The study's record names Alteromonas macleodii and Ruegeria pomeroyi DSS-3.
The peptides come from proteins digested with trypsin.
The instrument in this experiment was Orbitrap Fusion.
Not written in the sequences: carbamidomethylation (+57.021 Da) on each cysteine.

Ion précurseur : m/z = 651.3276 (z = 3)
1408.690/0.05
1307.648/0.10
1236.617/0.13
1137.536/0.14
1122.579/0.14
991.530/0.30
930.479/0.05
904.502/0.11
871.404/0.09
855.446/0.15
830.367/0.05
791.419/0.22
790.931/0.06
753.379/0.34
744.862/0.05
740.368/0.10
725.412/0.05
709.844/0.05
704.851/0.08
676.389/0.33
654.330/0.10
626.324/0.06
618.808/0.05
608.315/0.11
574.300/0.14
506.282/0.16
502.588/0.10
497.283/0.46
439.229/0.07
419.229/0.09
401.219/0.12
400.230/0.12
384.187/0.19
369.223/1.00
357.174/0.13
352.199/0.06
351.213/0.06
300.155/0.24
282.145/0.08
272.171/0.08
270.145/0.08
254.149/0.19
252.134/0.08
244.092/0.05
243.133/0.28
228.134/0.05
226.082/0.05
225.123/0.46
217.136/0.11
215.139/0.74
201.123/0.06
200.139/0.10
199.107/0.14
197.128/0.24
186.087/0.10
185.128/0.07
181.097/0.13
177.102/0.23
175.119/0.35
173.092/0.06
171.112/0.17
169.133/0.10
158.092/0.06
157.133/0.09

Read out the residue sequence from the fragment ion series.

The precursor at m/z 651.3276, charge 3+, has a neutral mass of 1950.961 Da.

Reading the y ions from the C-terminus, with water plus a proton (19.018) as the start:
y1 175.119: +156.101 = R
y2 272.171: +97.052 = P
y3 369.223: +97.052 = P
y4 506.282: +137.059 = H
y6 676.389: +170.107 = perhaps A + V, or G + L/I (order unknown)
y7 791.419: +115.030 = D
y8 904.502: +113.083 = L/I
y9 991.530: +87.028 = S
y10 1122.579: +131.049 = M
y11 1236.617: +114.038 = N
y12 1307.648: +71.031 = A
y13 1408.690: +101.042 = T
From the last y ion to the whole peptide (MH+): 543.28 = a stretch of undetermined residues

The b series goes from the N-terminus, and its starting value is a proton (1.007):
b2 243.133: +242.126 = perhaps E + L/I, or K + N (order unknown)
b3 300.155: +57.022 = G

b 300.155 plus y 1408.690 differs from the neutral mass plus two protons by 244.13 = perhaps F + P, or L/I + M (order unknown)

Sequence with mass gaps: {242.126}G{244.13}TANMSLD{170.107}HPPR. I and L are not distinguished.

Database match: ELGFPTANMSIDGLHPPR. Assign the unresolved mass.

- EL: calculated 242.127, observed 242.126
- FP: calculated 244.121, observed 244.13
- GL: calculated 170.106, observed 170.107
The whole peptide comes to 1950.962 Da, against 1950.961 measured.

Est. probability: 0.99
Annotation: 175.12 y1 | 272.17 y2 | 369.22 y3 | 506.28 y4 | 676.39 y6 | 791.42 y7 | 904.50 y8 | 991.53 y9 | 1122.58 y10 | 1236.62 y11 | 618.81 y11++ | 1307.65 y12 | 654.33 y12++ | 1408.69 y13 | 704.85 y13++ | 753.38 y14++ | 608.32 y17+++ | 243.13 b2 | 300.16 b3 | 158.09 y1-NH3 | 351.21 y3-H2O | 352.20 y3-NH3 | 744.86 y14-NH3++ | 225.12 b2-H2O | 282.15 b3-H2O | 215.14 a2 | 171.11 int(LG) | 173.09 int(TA) | 181.10 int(PT-H2O) | 186.09 int(AN) | 199.11 int(PT) | 201.12 int(SI) | 252.13 int(PTA-H2O) | 270.15 int(PTA) | 384.19 int(PTAN)